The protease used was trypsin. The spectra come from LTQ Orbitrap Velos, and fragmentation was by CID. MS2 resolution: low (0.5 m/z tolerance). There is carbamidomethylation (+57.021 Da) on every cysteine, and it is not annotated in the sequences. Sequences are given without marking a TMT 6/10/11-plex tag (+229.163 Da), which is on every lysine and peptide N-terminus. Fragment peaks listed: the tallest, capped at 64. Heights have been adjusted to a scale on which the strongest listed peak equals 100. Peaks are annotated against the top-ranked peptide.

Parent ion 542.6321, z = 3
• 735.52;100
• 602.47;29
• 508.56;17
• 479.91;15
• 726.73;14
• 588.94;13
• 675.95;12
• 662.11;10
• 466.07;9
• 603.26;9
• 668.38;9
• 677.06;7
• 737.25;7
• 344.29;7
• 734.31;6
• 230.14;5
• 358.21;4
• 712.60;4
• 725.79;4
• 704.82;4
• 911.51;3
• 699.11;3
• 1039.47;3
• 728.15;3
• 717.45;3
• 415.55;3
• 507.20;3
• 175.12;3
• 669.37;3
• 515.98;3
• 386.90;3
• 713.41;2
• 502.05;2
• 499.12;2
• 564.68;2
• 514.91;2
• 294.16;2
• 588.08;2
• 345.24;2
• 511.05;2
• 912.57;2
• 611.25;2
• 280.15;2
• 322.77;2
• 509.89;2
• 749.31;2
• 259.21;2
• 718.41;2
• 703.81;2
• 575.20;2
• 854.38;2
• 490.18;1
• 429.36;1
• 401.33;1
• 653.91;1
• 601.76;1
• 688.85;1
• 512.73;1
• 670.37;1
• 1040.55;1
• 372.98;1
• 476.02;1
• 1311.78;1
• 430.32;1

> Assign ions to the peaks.
y1 +R 175.12; y5 611.25; y6 +G 668.38; y8 +GE 854.38; y9 +G 911.51; y11 +GA 1039.47; b3++ +KGA 358.21; b4++ +G 386.90; b5++ +G 415.55; b6++ +E 479.91; b7++ +G 508.56; b9++ +GM 602.47; b10++ +F 675.95; b11++ +T 726.73; b11-H2O++ 717.45; y6 13C 669.37; y9 13C 912.57; y11 13C 1040.55

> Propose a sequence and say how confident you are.
KGAGGEGGMFTR, probability 0.99